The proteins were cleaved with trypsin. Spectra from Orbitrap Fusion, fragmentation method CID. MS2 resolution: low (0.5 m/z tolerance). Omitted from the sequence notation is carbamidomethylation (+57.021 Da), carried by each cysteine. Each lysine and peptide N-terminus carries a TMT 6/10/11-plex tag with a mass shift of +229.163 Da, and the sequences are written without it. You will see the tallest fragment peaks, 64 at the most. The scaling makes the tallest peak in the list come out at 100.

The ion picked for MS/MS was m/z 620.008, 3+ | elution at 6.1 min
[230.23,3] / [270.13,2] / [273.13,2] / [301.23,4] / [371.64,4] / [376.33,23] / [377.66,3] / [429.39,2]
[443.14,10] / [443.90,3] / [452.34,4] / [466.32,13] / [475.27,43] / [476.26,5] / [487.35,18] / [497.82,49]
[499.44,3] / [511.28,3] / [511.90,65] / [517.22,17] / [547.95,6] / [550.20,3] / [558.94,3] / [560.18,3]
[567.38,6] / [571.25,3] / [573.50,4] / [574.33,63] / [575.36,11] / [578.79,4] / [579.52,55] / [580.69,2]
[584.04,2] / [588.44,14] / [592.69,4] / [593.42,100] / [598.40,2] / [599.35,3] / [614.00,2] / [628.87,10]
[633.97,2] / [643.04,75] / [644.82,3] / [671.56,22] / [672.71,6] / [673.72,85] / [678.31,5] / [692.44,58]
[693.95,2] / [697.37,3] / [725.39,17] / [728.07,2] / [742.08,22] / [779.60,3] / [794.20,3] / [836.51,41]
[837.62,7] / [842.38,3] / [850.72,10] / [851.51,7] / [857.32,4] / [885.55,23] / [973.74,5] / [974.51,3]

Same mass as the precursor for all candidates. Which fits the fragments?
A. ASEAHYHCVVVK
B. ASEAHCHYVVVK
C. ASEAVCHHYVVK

ASEAHCHYVVVK, option B.

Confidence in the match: very high
Fragment matches:
273.13,a1
301.23,b1
376.33,y1
443.14,b6++
475.27,y2
476.26,y2 M+1
487.35,y6++
511.90,b7++
517.22,b3
567.38,y7++
574.33,y3
575.36,y3 M+1
588.44,b4
593.42,b8++
643.04,b9++
671.56,y9++
673.72,y4
692.44,b10++
725.39,b5
742.08,b11++
779.60,y11++
836.51,y5
837.62,y5 M+1
885.55,b6
973.74,y6